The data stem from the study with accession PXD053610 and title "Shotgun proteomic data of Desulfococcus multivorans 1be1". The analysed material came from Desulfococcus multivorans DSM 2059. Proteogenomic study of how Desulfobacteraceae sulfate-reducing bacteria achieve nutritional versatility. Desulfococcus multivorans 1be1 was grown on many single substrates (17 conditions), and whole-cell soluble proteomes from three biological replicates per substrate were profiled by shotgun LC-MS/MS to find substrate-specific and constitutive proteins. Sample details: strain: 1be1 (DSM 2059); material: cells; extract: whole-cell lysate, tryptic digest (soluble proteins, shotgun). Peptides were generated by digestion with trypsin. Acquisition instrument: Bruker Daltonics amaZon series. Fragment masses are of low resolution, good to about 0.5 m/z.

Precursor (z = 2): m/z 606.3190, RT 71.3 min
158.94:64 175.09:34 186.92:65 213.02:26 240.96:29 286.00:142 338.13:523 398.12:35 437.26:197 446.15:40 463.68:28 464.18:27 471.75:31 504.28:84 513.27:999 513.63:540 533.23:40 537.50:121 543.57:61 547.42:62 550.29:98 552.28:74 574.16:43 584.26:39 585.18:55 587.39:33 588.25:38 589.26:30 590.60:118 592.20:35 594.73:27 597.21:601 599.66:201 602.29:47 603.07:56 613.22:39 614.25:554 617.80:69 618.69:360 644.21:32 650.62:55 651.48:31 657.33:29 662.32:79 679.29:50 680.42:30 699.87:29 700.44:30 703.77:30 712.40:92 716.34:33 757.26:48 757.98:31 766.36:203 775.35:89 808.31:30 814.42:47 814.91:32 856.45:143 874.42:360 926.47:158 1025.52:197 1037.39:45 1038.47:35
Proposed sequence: SVVC[+57.0215]SELVYR (prob. 0.99)
Chemical formula: C52H86N14O17S | Mass error: +18.0 ppm | Intensity explained: 55% | Bond coverage: 8 of 9 | Protein's organism: Desulfococcus multivorans
Explained peaks:
y1 175.09
y2 338.13
y3 437.26
y4 550.29
y5 679.29
y6 766.36
y7 926.47
y7^2+ 463.68
y8 1025.52
y8^2+ 513.27
b3 286.00
b4 446.15
b5 533.23
b7 775.35
b8 874.42
b9 1037.39
y8-18^2+ 504.28
b6-18 644.21
b7-18 757.26
b8-18 856.45
p-18^2+ 597.21
b9 M+1 1038.47